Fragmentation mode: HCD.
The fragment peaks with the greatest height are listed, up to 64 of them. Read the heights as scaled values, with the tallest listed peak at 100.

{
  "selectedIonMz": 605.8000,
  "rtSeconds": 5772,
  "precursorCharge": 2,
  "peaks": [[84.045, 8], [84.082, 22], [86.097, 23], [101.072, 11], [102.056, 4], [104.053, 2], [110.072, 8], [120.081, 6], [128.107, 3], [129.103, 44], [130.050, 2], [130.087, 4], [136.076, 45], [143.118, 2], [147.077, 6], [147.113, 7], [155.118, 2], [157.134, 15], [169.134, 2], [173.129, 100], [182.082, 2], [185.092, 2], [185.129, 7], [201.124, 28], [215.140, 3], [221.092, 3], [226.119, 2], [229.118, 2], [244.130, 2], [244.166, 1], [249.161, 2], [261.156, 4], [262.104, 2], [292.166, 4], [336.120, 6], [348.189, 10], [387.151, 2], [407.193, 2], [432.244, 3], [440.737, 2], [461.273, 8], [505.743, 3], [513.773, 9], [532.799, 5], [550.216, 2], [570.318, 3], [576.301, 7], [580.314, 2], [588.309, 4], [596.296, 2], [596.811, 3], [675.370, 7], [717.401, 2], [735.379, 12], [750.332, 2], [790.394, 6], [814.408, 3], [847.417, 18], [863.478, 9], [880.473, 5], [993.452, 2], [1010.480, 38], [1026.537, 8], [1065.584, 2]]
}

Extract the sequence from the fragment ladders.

With a charge of 2+, the precursor at m/z 605.8000 amounts to 1209.585 Da as a neutral molecule.

The y-ion series, read from the C-terminus, with a start of 19.018 (water plus a proton):
y1 147.113: +128.095 = K
y2 261.156: +114.043 = N
y3 348.189: +87.033 = S
y4 461.273: +113.084 = L/I
y5 576.301: +115.028 = D
y6 675.370: +99.069 = V
y7 790.394: +115.024 = D
y8 847.417: +57.023 = G
y9 1010.480: +163.063 = Y
Last y ion to MH+: 200.11 = a gap that may be L/I + S, or T + V (this step gives no order)

Starting from a proton (1.007), the b series reads from the N-terminus:
b2 201.124: +200.117 = a gap that may be L/I + S, or T + V (this step gives no order)
b? 750.332: +549.208 = residues left unassigned

Partial sequence: (200.117 Da)YGDVDLSNK. Read L as L or I.

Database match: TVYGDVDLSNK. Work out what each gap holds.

- TV: calculated 200.116, observed 200.117
Whole peptide: calculated 1209.588 Da, measured 1209.585.

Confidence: 90%
Assigned peaks: K-NH3 immonium = 84.082; L/I immonium = 86.097; y1-H2O = 129.103; y1-NH3 = 130.087; Y immonium = 136.076; y1 = 147.113; a2 = 173.129; b2 = 201.124; internal-YG = 221.092; internal-DL = 229.118; y2-NH3 = 244.130; y2 = 261.156; internal-YGD = 336.120; y3 = 348.189; internal-GDVD = 387.151; y4 = 461.273; y9^2 = 505.743; y5 = 576.301; y6 = 675.370; b7 = 750.332; y7 = 790.394; y8 = 847.417; y9-NH3 = 993.452; y9 = 1010.480